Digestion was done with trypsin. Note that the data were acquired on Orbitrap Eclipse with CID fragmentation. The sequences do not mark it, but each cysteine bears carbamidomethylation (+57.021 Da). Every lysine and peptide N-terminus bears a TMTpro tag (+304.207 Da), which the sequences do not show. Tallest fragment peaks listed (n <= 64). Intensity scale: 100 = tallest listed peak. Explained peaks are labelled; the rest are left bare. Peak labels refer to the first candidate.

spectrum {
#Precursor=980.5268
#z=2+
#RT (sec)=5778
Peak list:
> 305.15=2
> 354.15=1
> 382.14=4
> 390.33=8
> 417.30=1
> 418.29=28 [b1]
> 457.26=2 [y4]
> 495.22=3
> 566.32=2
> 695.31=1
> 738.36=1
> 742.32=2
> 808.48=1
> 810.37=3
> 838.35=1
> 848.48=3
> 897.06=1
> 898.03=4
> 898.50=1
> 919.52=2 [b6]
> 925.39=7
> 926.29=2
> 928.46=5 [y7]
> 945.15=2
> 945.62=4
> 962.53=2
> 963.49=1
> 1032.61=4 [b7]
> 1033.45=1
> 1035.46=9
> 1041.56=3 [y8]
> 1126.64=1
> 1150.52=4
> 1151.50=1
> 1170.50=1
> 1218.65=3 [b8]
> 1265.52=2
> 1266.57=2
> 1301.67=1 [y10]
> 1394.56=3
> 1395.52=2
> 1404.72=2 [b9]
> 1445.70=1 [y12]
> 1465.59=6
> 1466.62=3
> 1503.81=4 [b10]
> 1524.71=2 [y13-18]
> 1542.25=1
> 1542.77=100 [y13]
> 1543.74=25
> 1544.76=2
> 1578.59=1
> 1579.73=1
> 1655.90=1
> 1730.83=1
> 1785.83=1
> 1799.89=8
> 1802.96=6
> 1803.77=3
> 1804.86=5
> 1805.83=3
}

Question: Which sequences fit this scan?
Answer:
  IPGSMEIWWVGPQR (confident, 99%)

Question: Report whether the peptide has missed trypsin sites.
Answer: No missed cleavages.

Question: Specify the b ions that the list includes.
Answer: b1, b6, b7, b8, b9 and b10.